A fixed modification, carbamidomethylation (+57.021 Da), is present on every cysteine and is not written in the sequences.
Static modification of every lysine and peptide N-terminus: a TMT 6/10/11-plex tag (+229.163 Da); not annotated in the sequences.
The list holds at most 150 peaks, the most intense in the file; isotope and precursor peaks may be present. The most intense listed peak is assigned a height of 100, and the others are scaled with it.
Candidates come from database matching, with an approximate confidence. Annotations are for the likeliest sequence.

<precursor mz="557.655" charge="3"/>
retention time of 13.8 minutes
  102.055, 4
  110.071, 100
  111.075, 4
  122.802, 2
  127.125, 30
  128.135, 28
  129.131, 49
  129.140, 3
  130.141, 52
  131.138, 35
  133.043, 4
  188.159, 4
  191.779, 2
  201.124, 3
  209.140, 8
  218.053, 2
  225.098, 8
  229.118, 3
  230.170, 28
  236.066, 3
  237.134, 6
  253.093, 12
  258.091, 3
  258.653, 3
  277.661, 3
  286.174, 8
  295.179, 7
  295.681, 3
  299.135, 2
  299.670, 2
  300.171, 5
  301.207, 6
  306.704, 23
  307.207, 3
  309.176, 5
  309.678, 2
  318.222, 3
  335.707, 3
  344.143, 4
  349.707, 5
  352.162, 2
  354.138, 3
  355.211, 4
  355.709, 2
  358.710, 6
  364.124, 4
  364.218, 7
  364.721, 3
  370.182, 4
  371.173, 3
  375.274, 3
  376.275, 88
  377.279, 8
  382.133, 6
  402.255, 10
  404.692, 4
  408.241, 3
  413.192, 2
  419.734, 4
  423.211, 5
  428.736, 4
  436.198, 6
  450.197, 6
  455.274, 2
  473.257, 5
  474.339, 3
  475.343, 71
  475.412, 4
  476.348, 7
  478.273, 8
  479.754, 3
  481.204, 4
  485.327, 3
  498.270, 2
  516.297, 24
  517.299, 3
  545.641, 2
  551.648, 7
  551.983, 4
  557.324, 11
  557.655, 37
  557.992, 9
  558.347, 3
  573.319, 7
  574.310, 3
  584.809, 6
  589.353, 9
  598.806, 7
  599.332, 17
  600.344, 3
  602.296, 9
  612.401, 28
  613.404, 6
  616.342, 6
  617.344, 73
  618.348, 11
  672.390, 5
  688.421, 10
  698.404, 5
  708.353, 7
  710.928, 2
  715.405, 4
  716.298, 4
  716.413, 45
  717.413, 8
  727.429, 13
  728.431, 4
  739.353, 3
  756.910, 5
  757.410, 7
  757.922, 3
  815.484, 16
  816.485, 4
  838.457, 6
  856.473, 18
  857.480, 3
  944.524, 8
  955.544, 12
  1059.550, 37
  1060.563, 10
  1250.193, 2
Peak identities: 376.275 y1, 475.343 y2, 612.401 y3, 306.704 y3++, 727.429 y4, 364.218 y4++, 856.473 y5, 428.736 y5++, 955.544 y6, 478.273 y6++, 301.207 b1, 402.255 b2, 516.297 b3, 617.344 b4, 716.413 b5, 815.484 b6, 944.524 b7, 1059.550 b8, 598.806 b9++, 355.211 y4-H2O++, 838.457 y5-H2O, 419.734 y5-H2O++, 599.332 b4-H2O, 698.404 b5-H2O, 589.353 a4, 688.421 a5, 551.648 precursor-H2O+++, 557.655 precursor+++, 201.124 TV internal, 209.140 HV-CO internal, 225.098 DH-CO internal, 229.118 VE internal, 237.134 HV internal, 253.093 DH internal, 344.143 VED internal, 352.162 DHV internal, 364.124 EDH-H2O internal, 382.133 EDH internal, 481.204 VEDH internal, 102.055 imm E, 110.071 imm H, 230.170 tag ion, 127.125 reporter, 128.135 reporter, 129.131 reporter, 129.140 reporter, 130.141 reporter, 131.138 reporter, 111.075 imm H M+1, 307.207 y3++ M+1, 364.721 y4++ M+1, 377.279 y1 M+1, 476.348 y2 M+1, 517.299 b3 M+1, 551.983 precursor-H2O+++ M+1, 557.992 precursor+++ M+1, 613.404 y3 M+1, 618.348 b4 M+1, 717.413 b5 M+1, 728.431 y4 M+1, 816.485 b6 M+1, 857.480 y5 M+1
Ranking:
1) ATNTVVEDHVK, probability 0.99
Modified residues: only the fixed ones; Molecular formula: C67[13C]8H125N17[15N]2O23; Monoisotopic mass: 1669.9405 Da; Cleavages seen: 10 of 10; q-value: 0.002; Neutral mass: 1669.943 Da; Peptide ends: one end was not made by the enzyme; Stretches of unproven order: none

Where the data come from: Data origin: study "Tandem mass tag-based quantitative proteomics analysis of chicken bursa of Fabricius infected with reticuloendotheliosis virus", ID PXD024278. Sample source (organism): Gallus gallus. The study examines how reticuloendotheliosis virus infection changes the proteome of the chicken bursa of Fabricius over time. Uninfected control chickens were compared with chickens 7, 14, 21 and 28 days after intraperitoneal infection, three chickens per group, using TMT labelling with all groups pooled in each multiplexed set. Bursa ground in liquid nitrogen, TCA/acetone precipitation, SDS lysis, trypsin digestion, TMT labelling and pooling, high-pH reversed-phase fractionation into 6 fractions; nanoLC (EASY-nLC 1000) Q Exactive Plus DDA. Sample details: strain: specific-pathogen-free chicken; material: bursa of Fabricius; fraction: 5. Proteolytic enzyme: trypsin. For these measurements the instrument was Q Exactive Plus and fragmentation was done by HCD.